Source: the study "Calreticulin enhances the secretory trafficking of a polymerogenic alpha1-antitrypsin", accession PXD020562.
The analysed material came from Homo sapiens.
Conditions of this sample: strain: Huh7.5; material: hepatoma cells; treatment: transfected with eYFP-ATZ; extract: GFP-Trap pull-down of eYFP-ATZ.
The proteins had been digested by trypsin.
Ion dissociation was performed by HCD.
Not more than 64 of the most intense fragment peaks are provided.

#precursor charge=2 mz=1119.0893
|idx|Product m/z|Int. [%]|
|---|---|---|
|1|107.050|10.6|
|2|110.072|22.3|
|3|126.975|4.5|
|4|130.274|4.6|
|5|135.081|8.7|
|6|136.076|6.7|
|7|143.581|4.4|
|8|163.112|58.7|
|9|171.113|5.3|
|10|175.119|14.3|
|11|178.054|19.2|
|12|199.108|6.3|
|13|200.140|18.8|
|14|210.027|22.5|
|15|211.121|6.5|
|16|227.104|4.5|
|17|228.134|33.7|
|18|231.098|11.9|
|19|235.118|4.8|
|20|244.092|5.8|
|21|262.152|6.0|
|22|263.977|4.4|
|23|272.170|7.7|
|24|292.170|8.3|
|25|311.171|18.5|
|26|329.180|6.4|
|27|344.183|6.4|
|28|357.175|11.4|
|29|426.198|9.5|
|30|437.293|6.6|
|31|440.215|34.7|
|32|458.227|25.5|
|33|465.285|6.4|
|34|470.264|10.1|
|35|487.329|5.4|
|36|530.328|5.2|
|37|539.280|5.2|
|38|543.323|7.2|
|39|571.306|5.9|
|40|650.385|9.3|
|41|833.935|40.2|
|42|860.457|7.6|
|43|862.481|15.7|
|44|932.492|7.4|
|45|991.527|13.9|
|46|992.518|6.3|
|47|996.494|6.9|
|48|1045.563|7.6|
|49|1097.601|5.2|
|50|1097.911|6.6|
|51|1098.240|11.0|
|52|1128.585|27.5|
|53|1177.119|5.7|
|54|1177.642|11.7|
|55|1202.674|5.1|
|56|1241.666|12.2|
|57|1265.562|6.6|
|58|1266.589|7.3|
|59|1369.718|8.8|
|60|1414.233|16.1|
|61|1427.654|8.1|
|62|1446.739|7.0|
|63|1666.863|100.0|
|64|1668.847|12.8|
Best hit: NLTEIPEAQIHEGFQELLR - 0.90
Molecular formula: C99H157N27O32
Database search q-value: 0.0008
Protein match: Alpha-1-antitrypsin (SERPINA1, P01009)
Residues: 107-125
Observed mass: 2236.164 Da
Matched peaks:
mz,ion
110.072,immonium H
175.119,y1
199.108,internal PE-CO
200.140,a2
227.104,internal PE
228.134,b2
231.098,internal TE
311.171,b3-H2O
329.180,b3
344.183,internal LTE
426.198,internal PEAQ
440.215,b4-H2O
458.227,b4
530.328,y4
539.280,internal PEAQI
571.306,b5
833.935,y14^2+
862.481,y7
991.527,y8
996.494,b9
1128.585,y9
1241.666,y10
1369.718,y11
1666.863,y14